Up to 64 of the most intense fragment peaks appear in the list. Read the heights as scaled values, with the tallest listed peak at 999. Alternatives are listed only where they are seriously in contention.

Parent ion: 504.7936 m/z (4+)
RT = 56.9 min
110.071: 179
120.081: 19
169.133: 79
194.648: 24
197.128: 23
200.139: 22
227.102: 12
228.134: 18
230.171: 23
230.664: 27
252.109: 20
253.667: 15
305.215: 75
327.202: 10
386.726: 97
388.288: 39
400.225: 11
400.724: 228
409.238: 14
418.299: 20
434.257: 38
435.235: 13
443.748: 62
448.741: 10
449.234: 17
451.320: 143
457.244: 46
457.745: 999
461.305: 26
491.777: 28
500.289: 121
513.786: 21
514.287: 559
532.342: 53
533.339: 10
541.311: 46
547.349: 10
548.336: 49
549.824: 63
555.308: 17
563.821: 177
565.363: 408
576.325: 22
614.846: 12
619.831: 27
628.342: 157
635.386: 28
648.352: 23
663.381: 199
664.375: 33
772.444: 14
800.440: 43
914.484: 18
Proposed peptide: (+304.21)-LNMHNLVEPVNK(+304.21)
Confidence in the match: 99%
PTMs: a TMTpro tag on the N-terminus and a TMTpro tag on K12
Calculated monoisotopic mass: 2015.1483 Da
Mass error: -1.5 ppm
Bond coverage: 10 of 11
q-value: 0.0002
Protein: mRNA-decapping enzyme 1A (DCP1A, Q9NPI6)
Protein positions: 73-84
Fragment annotation:
immonium H: 110.071
int(PV-CO): 169.133
int(PV): 197.128
int(NL-CO): 200.139
int(EP): 227.102
int(NL): 228.134
int(HN): 252.109
intact tag: 305.215
int(NLV): 327.202
b4 2+: 400.724
b1: 418.299
b5-H2O 2+: 448.741
b5-NH3 2+: 449.234
y1: 451.320
b5 2+: 457.745
p-H2O 4+: 500.289
b6 2+: 514.287
b2: 532.342
y2-H2O: 547.349
y2-NH3: 548.336
b7-NH3 2+: 555.308
b7 2+: 563.821
y2: 565.363
b8-NH3 2+: 619.831
b8 2+: 628.342
a3: 635.386
b3: 663.381
a4: 772.444
b4: 800.440
b5: 914.484

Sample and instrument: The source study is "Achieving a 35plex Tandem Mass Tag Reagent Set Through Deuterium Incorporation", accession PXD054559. Sample: Homo sapiens. Experimental condition: material: cells. The protein sample was treated with trypsin for digestion. Ion dissociation was performed by HCD.